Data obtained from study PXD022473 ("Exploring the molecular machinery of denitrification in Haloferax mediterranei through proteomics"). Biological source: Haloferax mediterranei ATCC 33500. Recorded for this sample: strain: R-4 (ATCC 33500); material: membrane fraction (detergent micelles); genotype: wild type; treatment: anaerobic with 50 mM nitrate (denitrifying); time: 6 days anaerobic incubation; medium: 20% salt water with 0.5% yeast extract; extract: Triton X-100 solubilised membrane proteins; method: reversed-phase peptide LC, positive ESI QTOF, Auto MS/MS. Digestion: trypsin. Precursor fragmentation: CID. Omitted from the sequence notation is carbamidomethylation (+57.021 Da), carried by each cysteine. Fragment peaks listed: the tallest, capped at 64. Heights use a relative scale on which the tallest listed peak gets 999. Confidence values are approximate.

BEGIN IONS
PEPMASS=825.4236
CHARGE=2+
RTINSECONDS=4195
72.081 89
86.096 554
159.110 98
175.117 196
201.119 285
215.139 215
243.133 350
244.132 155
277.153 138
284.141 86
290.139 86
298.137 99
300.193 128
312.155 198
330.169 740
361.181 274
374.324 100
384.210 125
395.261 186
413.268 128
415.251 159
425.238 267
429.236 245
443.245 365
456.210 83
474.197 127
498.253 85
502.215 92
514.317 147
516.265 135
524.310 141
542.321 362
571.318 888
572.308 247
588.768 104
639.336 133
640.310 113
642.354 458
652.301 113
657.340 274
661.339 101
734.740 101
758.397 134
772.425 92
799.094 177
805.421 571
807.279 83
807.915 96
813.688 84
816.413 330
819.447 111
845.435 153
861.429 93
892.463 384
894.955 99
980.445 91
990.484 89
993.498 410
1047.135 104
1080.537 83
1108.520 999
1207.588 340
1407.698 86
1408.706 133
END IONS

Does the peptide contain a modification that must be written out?
The answer is no.

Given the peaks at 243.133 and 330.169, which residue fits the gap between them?
The peaks are 87.036 apart, matching serine (S) with residue mass 87.032.

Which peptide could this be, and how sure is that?
LESLVDTSYAPLADR, firm

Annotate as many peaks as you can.
72.081: imm(V); 86.096: imm(L/I); 175.117: y1; 215.139: a2; 243.133: b2; 300.193: int SLV; 312.155: b3-18; 330.169: b3; 361.181: y3; 415.251: a4; 425.238: b4-18; 429.236: int ESLV; 443.245: b4; 524.310: b5-18; 542.321: b5; 571.318: y5; 639.336: b6-18; 642.354: y6; 657.340: b6; 758.397: b7; 805.421: y7; 816.413: parent-18(2+); 845.435: b8; 892.463: y8; 990.484: b9-18; 993.498: y9; 1108.520: y10; 1207.588: y11; 1407.698: y13; 1408.706: y13 isotope

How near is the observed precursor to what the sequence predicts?
Error in ppm: +1.1 (calculated m/z 825.4227).